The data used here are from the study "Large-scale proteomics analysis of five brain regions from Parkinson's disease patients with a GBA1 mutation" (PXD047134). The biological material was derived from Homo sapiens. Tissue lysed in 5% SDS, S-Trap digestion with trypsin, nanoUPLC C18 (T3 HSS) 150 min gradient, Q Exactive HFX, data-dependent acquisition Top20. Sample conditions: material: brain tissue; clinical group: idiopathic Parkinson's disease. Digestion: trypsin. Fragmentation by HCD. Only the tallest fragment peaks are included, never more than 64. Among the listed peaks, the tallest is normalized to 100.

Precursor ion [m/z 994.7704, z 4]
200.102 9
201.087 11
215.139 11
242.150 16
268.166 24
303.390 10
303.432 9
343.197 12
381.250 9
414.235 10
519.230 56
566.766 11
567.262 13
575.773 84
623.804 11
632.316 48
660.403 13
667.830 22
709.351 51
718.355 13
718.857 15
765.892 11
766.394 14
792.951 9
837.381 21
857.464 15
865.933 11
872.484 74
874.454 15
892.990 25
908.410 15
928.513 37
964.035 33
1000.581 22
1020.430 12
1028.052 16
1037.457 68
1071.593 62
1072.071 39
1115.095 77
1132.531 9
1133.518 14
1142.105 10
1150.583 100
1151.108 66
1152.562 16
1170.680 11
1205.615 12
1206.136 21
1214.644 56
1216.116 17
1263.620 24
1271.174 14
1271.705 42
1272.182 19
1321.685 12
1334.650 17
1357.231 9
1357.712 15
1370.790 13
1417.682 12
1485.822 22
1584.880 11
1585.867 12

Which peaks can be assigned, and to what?
575.773 is b10²⁺, 1115.095 is y22²⁺, 872.484 is y8, 1037.457 is b9, 1071.593 is y21²⁺, 519.230 is b9²⁺, 1214.644 is y24²⁺, 709.351 is b13-H2O²⁺, 632.316 is b11²⁺, 928.513 is y18²⁺, 964.035 is y19²⁺, 892.990 is y17²⁺, 1263.620 is b11, 1000.581 is y9, 1485.822 is y14, 667.830 is b12²⁺, 1206.136 is y24-NH3²⁺, 837.381 is b7, 1334.650 is b12, 242.150 is internal LQ, 1028.052 is y20²⁺, 874.454 is b16²⁺, 718.857 is b13²⁺+i, 908.410 is b8, 857.464 is y16²⁺, 766.394 is b14-NH3²⁺, 1133.518 is b10-NH3, 1271.174 is y25²⁺, 660.403 is y6, 567.262 is b10-NH3²⁺, 1370.790 is y13, 718.355 is b13²⁺, 343.197 is internal TLQ, 1321.685 is y26²⁺, 1417.682 is b13-H2O, 1205.615 is y24-H2O²⁺, 1020.430 is b9-NH3, 765.892 is b14-H2O²⁺, 215.139 is internal TL, 201.087 is internal AE, 1170.680 is y11, 1584.880 is y15, 566.766 is b10-H2O²⁺, 865.933 is b16-NH3²⁺, 623.804 is b11-NH3²⁺, 414.235 is internal ATLQ, 1142.105 is y23-NH3²⁺, 1132.531 is b10-H2O, 1357.231 is y27²⁺, 792.951 is y15²⁺, 200.102 is internal QA

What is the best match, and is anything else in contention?
QVHDEEVAELLATLQASSQAAAEVDVTVAKPDLTSALR (98%)

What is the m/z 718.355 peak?
m/z 718.355 is b13²⁺: the first 13 residues (QVHDEEVAELLAT), charge 2+.

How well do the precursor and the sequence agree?
Since the calculated m/z is 994.7682, the error works out to +2.2 ppm.